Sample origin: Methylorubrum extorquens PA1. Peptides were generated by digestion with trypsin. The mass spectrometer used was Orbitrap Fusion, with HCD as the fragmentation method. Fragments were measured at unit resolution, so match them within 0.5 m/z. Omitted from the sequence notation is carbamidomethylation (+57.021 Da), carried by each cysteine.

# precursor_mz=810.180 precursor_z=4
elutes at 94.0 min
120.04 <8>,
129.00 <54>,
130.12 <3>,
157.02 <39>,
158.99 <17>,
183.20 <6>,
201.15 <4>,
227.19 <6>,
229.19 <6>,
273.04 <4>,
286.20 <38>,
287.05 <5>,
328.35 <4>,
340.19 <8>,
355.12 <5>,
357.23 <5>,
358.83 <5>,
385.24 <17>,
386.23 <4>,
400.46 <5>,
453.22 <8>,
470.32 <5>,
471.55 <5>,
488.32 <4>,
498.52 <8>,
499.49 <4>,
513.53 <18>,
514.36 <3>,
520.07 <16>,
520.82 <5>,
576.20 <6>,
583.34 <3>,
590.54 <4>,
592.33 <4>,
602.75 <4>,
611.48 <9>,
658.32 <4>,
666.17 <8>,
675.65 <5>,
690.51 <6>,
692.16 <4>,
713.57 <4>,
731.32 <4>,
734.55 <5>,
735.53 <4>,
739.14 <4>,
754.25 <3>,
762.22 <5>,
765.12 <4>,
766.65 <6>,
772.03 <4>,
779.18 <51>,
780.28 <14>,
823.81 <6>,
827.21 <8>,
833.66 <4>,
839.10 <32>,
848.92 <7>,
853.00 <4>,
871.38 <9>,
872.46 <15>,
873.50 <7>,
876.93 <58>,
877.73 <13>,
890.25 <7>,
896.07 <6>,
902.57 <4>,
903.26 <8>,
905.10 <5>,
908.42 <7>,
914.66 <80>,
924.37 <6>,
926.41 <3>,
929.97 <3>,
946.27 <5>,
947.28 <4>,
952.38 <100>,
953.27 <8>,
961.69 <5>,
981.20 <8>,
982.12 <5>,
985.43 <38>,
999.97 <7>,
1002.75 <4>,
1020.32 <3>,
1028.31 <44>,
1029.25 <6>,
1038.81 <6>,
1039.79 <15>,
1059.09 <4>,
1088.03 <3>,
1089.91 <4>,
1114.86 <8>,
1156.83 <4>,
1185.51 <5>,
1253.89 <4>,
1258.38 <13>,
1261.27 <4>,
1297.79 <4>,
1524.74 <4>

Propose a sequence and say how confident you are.
GVEVLLLSDHVDAFWPEQLGKFEDKPLR
Reliability: very high

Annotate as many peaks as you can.
513.53 is y4, 872.46 is y14^2, 981.20 is y16^2, 1038.81 is y17^2, 1156.83 is y19^2, 839.10 is y21^3, 876.93 is y22^3, 1028.31 is y26^3, 157.02 is b2, 286.20 is b3, 498.52 is b5, 611.48 is b6, 890.25 is b16^2, 903.26 is b24-H2O^3, 129.00 is a2, 385.24 is y3 or b4, 666.17 is y11^2 or b13-H2O^2, 779.18 is y13^2 or b21^3, 120.04 is immonium F, 158.99 is immonium W, 514.36 is y4 isotope